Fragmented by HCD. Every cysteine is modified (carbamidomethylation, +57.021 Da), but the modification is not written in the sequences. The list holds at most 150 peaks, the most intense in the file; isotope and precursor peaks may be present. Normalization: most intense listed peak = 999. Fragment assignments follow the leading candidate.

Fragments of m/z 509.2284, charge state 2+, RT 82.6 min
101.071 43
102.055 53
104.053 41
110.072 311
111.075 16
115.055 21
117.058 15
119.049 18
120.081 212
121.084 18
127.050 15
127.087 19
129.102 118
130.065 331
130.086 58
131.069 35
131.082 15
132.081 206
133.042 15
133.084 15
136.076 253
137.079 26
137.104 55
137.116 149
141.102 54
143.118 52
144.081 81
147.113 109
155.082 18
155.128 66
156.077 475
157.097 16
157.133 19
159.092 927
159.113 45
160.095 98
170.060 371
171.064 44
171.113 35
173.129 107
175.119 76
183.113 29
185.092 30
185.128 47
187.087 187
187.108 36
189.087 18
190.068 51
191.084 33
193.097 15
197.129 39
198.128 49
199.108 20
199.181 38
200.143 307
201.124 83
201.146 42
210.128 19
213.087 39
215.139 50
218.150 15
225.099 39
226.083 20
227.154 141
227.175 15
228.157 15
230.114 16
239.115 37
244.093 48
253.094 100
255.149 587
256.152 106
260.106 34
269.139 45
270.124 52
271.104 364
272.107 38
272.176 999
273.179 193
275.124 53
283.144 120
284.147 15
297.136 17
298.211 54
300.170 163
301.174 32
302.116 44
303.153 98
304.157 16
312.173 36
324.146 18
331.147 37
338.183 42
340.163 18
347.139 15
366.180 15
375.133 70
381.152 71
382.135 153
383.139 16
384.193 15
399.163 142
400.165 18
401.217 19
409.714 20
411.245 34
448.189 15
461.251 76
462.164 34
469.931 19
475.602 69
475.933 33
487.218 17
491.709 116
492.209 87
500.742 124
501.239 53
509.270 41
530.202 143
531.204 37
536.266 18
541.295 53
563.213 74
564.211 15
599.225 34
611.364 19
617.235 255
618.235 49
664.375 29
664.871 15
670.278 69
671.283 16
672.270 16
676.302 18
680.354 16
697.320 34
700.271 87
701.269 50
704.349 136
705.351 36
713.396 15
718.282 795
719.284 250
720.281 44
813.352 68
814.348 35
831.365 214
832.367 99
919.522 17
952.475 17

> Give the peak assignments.
101.07 [imm(Q)]; 104.05 [imm(M)]; 110.07 [imm(H)]; 111.08 [imm(H) isotope]; 156.08 [y1]; 159.09 [imm(W)]; 160.10 [imm(W) isotope]; 189.09 [TS internal]; 197.13 [LT-H2O internal]; 215.14 [LT internal]; 244.09 [QD internal]; 253.09 [y2-H2O]; 260.11 [MQ internal]; 271.10 [y2]; 272.11 [y2 isotope]; 272.18 [a2]; 273.18 [a2 isotope]; 300.17 [b2]; 301.17 [b2 isotope]; 347.14 [SMQ internal]; 375.13 [MQD internal]; 381.15 [y3-H2O]; 382.14 [y3-NH3]; 383.14 [y3-NH3 isotope]; 399.16 [y3]; 400.17 [y3 isotope]; 401.22 [b3]; 448.19 [TSMQ internal]; 462.16 [SMQD internal]; 530.20 [y4]; 531.20 [y4 isotope]; 599.23 [y5-H2O]; 617.24 [y5]; 618.24 [y5 isotope]; 700.27 [y6-H2O]; 701.27 [y6-H2O isotope]; 718.28 [y6]; 719.28 [y6 isotope]; 720.28 [y6 2nd isotope]; 813.35 [y7-H2O]; 814.35 [y7-H2O isotope]; 831.37 [y7]; 832.37 [y7 isotope]

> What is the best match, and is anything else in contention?
WLTSMQDH (prob. 99%)